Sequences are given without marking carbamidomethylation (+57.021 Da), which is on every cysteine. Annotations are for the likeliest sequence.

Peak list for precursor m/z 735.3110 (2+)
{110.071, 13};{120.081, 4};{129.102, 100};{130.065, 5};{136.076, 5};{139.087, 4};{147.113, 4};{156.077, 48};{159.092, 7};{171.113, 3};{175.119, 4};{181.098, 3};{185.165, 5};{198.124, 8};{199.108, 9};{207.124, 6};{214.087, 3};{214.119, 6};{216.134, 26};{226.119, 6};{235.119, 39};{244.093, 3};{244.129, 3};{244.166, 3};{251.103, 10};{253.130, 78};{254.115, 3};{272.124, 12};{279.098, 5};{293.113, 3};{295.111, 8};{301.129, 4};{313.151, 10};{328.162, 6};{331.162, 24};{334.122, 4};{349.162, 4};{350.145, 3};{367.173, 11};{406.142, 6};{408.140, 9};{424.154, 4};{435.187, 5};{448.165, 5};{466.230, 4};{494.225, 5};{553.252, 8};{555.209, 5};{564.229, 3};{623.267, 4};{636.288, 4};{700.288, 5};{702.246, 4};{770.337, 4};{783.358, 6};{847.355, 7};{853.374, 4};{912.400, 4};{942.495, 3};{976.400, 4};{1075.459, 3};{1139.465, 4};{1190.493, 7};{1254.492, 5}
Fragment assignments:
y1 +H 156.077
y2 +P 253.130
y3 +N 367.173
y4 +W 553.252
y5 +M(+15.99) 700.288
y6 +F 847.355
y7 +E 976.400
y8 +Y 1139.465
y9 +D 1254.492
b2 +SK 216.134
b3 +D 331.162
b4 +Y 494.225
b5 +E 623.267
b6 +F 770.337
y2-H2O 235.119
y3-H2O 349.162
y3-NH3 350.145
y5-CH4SO 636.288
y6-CH4SO 783.358
y7-CH4SO 912.400
y8-CH4SO 1075.459
y9-CH4SO 1190.493
b2-H2O 198.124
b2-NH3 199.108
b3-H2O 313.151
b7-CH4SO 853.374
a4 466.230
KD internal 244.129
DY-CO internal 251.103
DY internal 279.098
YE internal 293.113
FM(+15.99) internal 295.111
WN internal 301.129
M(+15.99)W internal 334.122
EFM(+15.99)-H2O internal 406.142
DYE internal 408.140
EFM(+15.99) internal 424.154
M(+15.99)WN internal 448.165
DYEF internal 555.209
immonium H 110.071
immonium F 120.081
immonium Y 136.076
immonium W 159.092
Match: SKDYEFM(+15.99)WNPH 99%
Chemical formula: C67H88N16O20S | Calculated mass: 1468.6082 Da | Precursor error: -0.5 ppm | Matched intensity: 69% | Measured neutral mass: 1468.607 Da | Stretches of unproven order: S1-K2

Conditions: Sample: Homo sapiens. Sample details: clinical group: histologically normal; time: adult; material: frontal cortex; extract: basic reversed-phase peptide fractionation; method: basic reversed-phase fractionation, LTQ Orbitrap Elite; fraction: 10. Fragment ions were generated by HCD.